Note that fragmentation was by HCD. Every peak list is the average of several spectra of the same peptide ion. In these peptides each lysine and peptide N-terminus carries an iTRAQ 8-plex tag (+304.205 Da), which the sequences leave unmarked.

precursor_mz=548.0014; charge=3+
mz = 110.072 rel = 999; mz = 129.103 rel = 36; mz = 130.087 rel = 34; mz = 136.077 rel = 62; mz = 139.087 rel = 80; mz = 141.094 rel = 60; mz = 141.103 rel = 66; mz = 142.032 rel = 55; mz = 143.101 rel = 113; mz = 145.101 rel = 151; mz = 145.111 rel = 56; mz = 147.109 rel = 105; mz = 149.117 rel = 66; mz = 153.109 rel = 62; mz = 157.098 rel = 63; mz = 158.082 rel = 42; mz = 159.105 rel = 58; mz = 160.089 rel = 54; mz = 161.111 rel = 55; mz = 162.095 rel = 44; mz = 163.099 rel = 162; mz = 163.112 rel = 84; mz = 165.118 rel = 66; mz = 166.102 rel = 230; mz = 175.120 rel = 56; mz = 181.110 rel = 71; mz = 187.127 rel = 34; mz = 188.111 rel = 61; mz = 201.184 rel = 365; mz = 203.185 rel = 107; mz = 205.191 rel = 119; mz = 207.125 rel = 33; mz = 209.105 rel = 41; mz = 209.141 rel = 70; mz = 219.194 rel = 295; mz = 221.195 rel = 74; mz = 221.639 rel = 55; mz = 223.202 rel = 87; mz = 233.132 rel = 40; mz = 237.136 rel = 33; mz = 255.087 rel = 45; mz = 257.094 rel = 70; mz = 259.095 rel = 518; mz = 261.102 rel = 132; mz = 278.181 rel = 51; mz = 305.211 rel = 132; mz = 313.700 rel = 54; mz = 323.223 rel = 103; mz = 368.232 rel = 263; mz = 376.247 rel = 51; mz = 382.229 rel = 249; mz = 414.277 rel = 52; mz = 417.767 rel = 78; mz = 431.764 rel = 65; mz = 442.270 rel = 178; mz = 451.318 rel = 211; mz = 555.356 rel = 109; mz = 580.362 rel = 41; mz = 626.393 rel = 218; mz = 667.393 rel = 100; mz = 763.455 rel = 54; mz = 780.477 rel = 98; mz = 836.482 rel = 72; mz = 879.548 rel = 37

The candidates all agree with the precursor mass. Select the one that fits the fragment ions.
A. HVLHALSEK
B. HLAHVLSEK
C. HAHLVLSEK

B, i.e. HLAHVLSEK. Matched b and y ion counts: 7 for A, 14 for B and 10 for C.

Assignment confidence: 0.99
Peak annotations: 451.318 -> y1 | 580.362 -> y2 | 667.393 -> y3 | 780.477 -> y4 | 879.548 -> y5 | 442.270 -> b1 | 221.639 -> b1^2+ | 555.356 -> b2 | 278.181 -> b2^2+ | 626.393 -> b3 | 313.700 -> b3^2+ | 763.455 -> b4 | 382.229 -> b4^2+ | 431.764 -> b5^2+ | 414.277 -> a1 | 110.072 -> immonium H | 305.211 -> intact tag